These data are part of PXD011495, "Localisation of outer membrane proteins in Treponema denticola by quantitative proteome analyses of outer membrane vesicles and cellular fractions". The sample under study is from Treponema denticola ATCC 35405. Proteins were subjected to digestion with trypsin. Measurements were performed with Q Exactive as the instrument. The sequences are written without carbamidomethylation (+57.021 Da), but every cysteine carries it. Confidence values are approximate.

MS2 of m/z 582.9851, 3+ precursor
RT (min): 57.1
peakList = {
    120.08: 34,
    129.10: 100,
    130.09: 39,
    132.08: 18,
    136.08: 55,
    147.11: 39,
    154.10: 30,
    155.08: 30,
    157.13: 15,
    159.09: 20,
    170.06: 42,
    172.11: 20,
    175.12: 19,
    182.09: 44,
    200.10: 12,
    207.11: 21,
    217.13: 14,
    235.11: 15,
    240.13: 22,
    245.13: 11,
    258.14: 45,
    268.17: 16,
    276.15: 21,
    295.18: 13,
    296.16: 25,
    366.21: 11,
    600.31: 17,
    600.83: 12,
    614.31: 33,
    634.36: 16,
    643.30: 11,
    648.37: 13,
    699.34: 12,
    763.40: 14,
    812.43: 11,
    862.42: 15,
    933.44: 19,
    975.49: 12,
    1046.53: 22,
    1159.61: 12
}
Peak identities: 147.11 y1, 276.15 y2, 600.83 y10++, 200.10 b2, 129.10 y1-H2O, 130.09 y1-NH3, 258.14 y2-H2O, 182.09 b2-H2O, 295.18 b3-H2O, 296.16 b3-NH3, 366.21 b4-H2O, 600.31 b6-H2O, 614.31 b11-H2O++, 172.11 a2, 207.11 AY-CO internal, 235.11 AY internal, 136.08 immonium Y
Peptide call: QAIAYAIDRNELIEK [0.90]
Mods: none; Mass error: +1.3 ppm; Share of listed intensity explained: 55%; Bonds covered: 4 of 14; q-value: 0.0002; Protein match: Peptide ABC transporter, periplasmic peptide-binding protein, putative (TDE_2629, Q73JE6); Protein positions: 299-313; Species: Treponema denticola; Neutral mass: 1745.933 Da; Order not shown by the fragments: Q1-A2, I3-Y5, A6-I13